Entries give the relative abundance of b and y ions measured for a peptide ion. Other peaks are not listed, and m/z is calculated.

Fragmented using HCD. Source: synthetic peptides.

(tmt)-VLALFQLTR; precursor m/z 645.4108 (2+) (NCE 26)
175.119 -> 43 y1
329.239 -> 84 b1
442.323 -> 38 b2
513.360 -> 24 b3
626.444 -> 36 b4
664.378 -> 12 y5
773.512 -> 18 b5
777.462 -> 21 y6
848.499 -> 43 y7
901.571 -> 36 b6
961.583 -> 100 y8
1014.655 -> 22 b7
1115.703 -> 29 b8

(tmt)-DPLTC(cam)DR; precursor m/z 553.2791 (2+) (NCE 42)
175.119 -> 55 y1
290.146 -> 4 y2
345.197 -> 71 b1
442.250 -> 13 b2
450.177 -> 3 y3
551.224 -> 5 y4
555.334 -> 20 b3
656.382 -> 8 b4
664.308 -> 3 y5
761.361 -> 100 y6
816.412 -> 2 b5
931.439 -> 7 b6

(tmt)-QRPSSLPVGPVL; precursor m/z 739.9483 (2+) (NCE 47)
132.102 -> 5 y1
231.170 -> 26 y2
328.223 -> 20 y3
358.229 -> 50 b1
449.769 -> 50 b6++
498.295 -> 100 b7++
514.330 -> 49 b2
547.830 -> 19 b8++
576.340 -> 31 b9++
581.366 -> 5 y6
611.383 -> 2 b3
624.867 -> 3 b10++
698.415 -> 10 b4
785.447 -> 32 b5
868.514 -> 4 y9
898.531 -> 32 b6
995.584 -> 10 b7
1094.652 -> 9 b8
1151.673 -> 20 b9

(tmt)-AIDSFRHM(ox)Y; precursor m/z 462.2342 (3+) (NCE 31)
182.081 -> 15 y1
301.207 -> 16 b1
329.117 -> 6 y2
414.291 -> 19 b2
428.692 -> 8 y6++
460.264 -> 81 b6++
466.175 -> 3 y3
528.793 -> 87 b7++
529.318 -> 100 b3
602.311 -> 9 b8++
616.350 -> 12 b4
622.277 -> 5 y4
763.419 -> 6 b5
769.345 -> 2 y5
856.377 -> 2 y6
919.520 -> 11 b6
971.404 -> 2 y7

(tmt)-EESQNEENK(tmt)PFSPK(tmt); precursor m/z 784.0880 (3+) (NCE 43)
359.213 -> 38 b1
376.276 -> 33 y1
473.328 -> 100 y2
488.255 -> 35 b2
560.361 -> 32 y3
575.287 -> 16 b3
581.373 -> 4 y6++
638.395 -> 4 y7++
702.916 -> 1 y8++
703.346 -> 16 b4
707.429 -> 9 y4
773.891 -> 8 b9++
804.482 -> 42 y5
817.389 -> 17 b5
822.417 -> 2 b10++
895.952 -> 2 b11++
946.432 -> 13 b6
1075.474 -> 11 b7
1189.517 -> 15 b8

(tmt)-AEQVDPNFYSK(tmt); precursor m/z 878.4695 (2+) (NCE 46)
301.207 -> 71 b1
376.276 -> 27 y1
430.250 -> 100 b2
463.308 -> 31 y2
558.308 -> 66 b3
626.371 -> 11 y3
657.377 -> 11 b4
772.404 -> 36 b5
773.440 -> 10 y4
887.482 -> 2 y5
983.500 -> 3 b7
984.535 -> 8 y6

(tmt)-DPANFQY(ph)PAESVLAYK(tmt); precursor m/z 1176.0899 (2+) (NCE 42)
345.197 -> 100 b1
376.276 -> 37 y1
442.250 -> 10 b2
513.287 -> 14 b3
539.339 -> 30 y2
610.376 -> 26 y3
627.330 -> 30 b4
723.460 -> 15 y4
774.398 -> 15 b5
822.529 -> 3 y5
902.457 -> 18 b6
909.561 -> 5 y6
1038.603 -> 2 y7
1109.640 -> 1 y8
1145.487 -> 6 b7
1206.693 -> 8 y9

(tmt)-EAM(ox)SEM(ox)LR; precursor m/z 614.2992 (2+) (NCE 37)
175.119 -> 100 y1
288.203 -> 25 y2
359.213 -> 62 b1
430.250 -> 25 b2
435.238 -> 12 y3
564.281 -> 25 y4
577.285 -> 12 b3
651.313 -> 12 y5
793.360 -> 38 b5

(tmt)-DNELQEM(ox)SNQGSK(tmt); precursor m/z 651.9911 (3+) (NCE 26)
376.276 -> 24 y1
381.719 -> 8 y5++
425.235 -> 5 y6++
463.308 -> 25 y2
498.753 -> 12 y7++
520.329 -> 100 y3
588.283 -> 20 b3
648.388 -> 35 y4
701.367 -> 43 b4
762.431 -> 13 y5
829.425 -> 49 b5
849.463 -> 16 y6
958.468 -> 22 b6
1105.503 -> 12 b7

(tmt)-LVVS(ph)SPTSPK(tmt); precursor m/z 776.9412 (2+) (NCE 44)
343.254 -> 100 b1
376.276 -> 53 y1
442.323 -> 54 b2
473.328 -> 77 y2
541.391 -> 14 b3
560.361 -> 13 y3
661.408 -> 5 y4
758.461 -> 14 y5
845.493 -> 2 y6

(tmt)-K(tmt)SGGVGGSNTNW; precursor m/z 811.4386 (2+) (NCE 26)
205.097 -> 2 y1
319.140 -> 8 y2
420.188 -> 2 y3
472.800 -> 2 b6++
501.311 -> 3 b7++
544.827 -> 6 b8++
587.428 -> 8 b1
601.848 -> 22 b9++
652.372 -> 39 b10++
674.460 -> 2 b2
709.394 -> 100 b11++
731.482 -> 3 b3
735.306 -> 4 y7
887.571 -> 15 b5
944.593 -> 6 b6
1001.614 -> 5 b7
1035.449 -> 2 y11
1088.646 -> 6 b8
1202.689 -> 11 b9
1303.737 -> 10 b10
1417.780 -> 2 b11

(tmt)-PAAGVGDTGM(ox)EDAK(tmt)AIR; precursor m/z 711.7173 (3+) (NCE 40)
175.119 -> 82 y1
288.203 -> 8 y2
327.223 -> 3 b1
358.753 -> 3 y4++
359.240 -> 11 y3
394.271 -> 100 y5++
398.260 -> 49 b2
451.785 -> 19 y6++
469.297 -> 37 b3
516.306 -> 13 y7++
526.319 -> 61 b4
589.824 -> 1 y8++
618.334 -> 2 y9++
625.387 -> 38 b5
668.858 -> 8 y10++
682.409 -> 18 b6
716.498 -> 5 y4
754.882 -> 2 y12++
787.535 -> 41 y5
797.435 -> 84 b7
832.927 -> 2 y14++
898.483 -> 11 b8
902.562 -> 10 y6
955.505 -> 17 b9
980.017 -> 3 b16++
1031.605 -> 7 y7
1102.540 -> 4 b10